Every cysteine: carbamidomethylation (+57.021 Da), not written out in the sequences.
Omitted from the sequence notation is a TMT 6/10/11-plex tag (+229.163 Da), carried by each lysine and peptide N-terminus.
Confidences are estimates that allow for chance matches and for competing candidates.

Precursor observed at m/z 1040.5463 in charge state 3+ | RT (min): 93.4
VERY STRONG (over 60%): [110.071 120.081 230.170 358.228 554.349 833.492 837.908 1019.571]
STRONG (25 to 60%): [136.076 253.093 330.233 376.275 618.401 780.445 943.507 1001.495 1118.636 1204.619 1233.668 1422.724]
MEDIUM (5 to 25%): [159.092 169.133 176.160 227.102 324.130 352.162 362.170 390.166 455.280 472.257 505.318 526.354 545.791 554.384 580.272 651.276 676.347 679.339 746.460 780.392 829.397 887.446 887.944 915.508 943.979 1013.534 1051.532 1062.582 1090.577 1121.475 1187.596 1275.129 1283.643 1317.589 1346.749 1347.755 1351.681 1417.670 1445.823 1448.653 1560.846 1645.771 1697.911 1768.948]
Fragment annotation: 358.23 b1, 554.35 b3, 110.07 immonium H, 837.91 b12++, 230.17 tag ion, 833.49 y5, 1019.57 y6, 120.08 immonium F, 376.28 y1, 780.45 b5, 1422.72 b10, 1001.50 b15++, 943.51 b6, 618.40 y3, 330.23 a1, 1233.67 y8, 136.08 immonium Y, 1118.64 y7, 253.09 internal HD, 1204.62 b8, 1347.76 y9 M+1, 746.46 y4, 505.32 y2, 1346.75 y9, 1351.68 b9, 887.94 b13++ M+1, 1560.85 y11, 1090.58 b7, 526.35 a3, 887.45 b13++, 651.28 internal PEYFN, 352.16 internal HDV, 324.13 internal AHD, 1697.91 y12, 1445.82 y10, 455.28 b2, 227.10 internal PE, 780.39 b11++, 390.17 internal PEY, 829.40 b12-NH3++, 159.09 immonium W, 1275.13 y19-NH3++, 1283.64 y19++, 1768.95 y13, 943.98 b14++, 915.51 a6, 1062.58 a7, 1187.60 b18++
Putative IDs: {"QPVPEYFNFAHDVLDVWSQLEK": "confident"}
Modifications: only the fixed ones; Molecular formula: C141[13C]8H217N31[15N]2O40; Theoretical neutral mass: 3118.6170 Da; Precursor mass error: +0.0 ppm; Explained intensity: 92%; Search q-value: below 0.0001; Species: Mus musculus; Observed mass: 3118.617 Da

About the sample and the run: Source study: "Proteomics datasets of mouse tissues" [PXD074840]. Material from Mus musculus was analysed. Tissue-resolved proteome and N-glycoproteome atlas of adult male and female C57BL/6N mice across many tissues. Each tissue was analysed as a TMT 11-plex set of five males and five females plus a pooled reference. Sample details: strain: C57BL/6N; sex: male and female mixed in TMT set. The enzyme used for digestion was trypsin. Instrument and fragmentation method: Orbitrap Exploris 240, HCD.